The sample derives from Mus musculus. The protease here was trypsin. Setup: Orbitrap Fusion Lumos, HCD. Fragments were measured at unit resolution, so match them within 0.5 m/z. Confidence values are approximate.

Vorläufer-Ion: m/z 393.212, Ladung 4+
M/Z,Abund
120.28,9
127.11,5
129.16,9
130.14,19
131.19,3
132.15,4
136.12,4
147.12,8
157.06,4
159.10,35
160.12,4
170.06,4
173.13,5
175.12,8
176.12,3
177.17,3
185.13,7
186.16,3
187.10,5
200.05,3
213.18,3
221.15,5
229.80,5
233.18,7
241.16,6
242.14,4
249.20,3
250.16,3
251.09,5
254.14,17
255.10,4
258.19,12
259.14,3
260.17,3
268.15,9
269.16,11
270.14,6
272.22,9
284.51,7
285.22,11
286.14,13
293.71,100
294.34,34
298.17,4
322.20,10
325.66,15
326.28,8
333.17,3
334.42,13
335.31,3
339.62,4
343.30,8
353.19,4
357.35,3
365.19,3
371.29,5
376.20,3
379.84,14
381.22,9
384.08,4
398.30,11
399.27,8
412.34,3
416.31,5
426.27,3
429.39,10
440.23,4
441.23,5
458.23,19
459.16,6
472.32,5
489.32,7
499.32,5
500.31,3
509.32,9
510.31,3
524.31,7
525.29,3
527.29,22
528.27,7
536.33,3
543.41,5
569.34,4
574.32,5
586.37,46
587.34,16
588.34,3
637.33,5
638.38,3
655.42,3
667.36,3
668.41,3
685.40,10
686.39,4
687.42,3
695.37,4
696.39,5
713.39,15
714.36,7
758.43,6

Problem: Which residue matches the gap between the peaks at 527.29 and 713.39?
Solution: For a gap of 186.10, the match is tryptophan (W), with residue mass 186.08.

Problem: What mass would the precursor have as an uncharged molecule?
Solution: Computed: 1568.819 Da. Method: (m/z − 1.00728) × 4.

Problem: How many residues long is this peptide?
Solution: Its length is 12 residues.

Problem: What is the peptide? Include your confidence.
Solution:
1) ERIQWVGDPRWK, 99%

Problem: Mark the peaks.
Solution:
- 129.16: y1-H2O
- 130.14: y1-NH3
- 147.12: y1
- 159.10: immonium W
- 258.19: a2
- 268.15: b2-H2O
- 269.16: b2-NH3
- 286.14: b2
- 293.71: y4(2+)
- 333.17: y2
- 379.84: y6(2+)
- 381.22: b3-H2O
- 429.39: y7(2+)
- 489.32: y3
- 509.32: b4-H2O
- 527.29: b4
- 528.27: b4 M+1
- 586.37: y4
- 587.34: y4 M+1
- 685.40: a5
- 713.39: b5
- 714.36: b5 M+1
- 758.43: y6

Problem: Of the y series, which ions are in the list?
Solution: y1, y2, y3, y4, y6 and y7.

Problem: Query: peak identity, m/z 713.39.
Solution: The peak at m/z 713.39 is the ion b5, which here means the first 5 residues (ERIQW), charge 1+.

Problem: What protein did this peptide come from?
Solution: Myelin protein P0 (Mpz, P27573), residues 97 to 108.

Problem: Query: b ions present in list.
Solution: b2, b4 and b5.